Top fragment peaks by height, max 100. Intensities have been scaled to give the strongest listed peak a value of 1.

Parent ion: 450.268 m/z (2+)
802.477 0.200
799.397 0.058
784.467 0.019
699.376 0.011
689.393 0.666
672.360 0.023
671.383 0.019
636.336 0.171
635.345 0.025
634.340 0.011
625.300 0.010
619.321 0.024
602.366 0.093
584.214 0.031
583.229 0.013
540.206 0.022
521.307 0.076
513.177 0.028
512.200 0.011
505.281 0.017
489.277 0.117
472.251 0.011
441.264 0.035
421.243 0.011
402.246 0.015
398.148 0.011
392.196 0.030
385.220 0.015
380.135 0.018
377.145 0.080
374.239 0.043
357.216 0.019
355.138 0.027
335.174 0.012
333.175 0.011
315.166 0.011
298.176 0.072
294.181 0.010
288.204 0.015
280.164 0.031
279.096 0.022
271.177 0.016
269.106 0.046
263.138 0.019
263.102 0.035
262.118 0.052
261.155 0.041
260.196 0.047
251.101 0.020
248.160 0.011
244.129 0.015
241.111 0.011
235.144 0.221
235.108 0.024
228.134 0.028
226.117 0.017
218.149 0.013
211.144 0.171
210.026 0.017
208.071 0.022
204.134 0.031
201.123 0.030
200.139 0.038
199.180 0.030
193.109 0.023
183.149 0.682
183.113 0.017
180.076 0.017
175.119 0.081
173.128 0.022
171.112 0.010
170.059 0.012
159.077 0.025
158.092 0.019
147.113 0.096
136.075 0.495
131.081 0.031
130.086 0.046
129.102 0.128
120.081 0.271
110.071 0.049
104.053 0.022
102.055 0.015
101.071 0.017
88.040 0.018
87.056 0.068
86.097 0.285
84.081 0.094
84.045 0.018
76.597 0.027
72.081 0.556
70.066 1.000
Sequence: PLSLSNLR [confident]
Theoretical neutral mass: 898.5236 Da | Backbone bonds with an ion: 7 of 7 | Stretches of unproven order: none
Annotated peaks:
y1 175.119
y2 288.204
y3 402.246
y4 489.277
y5 602.366
y6 689.393
y7 802.477
b2 211.144
b3 298.176
y1-NH3 158.092
y2-NH3 271.177
y3-NH3 385.220
y4-NH3 472.251
y6-H2O 671.383
y7-H2O 784.467
b3-H2O 280.164
a2 183.149
p-H2O(2+) 441.264
int LS-CO 173.128
int LS-H2O 183.113
int NL-CO 200.139
int LS 201.123
int NL 228.134
int LSN 315.166
imm(P) 70.066
imm(L/I) 86.097
imm(N) 87.056

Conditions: The biological source of the sample is Segatella baroniae B14. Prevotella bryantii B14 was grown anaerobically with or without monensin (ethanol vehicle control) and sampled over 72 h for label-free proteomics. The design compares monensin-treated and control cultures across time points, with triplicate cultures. Recorded for this sample: strain: B14; material: cells; medium: M2-B. Digest: trypsin. How were the spectra acquired? On Q Exactive HF, using HCD.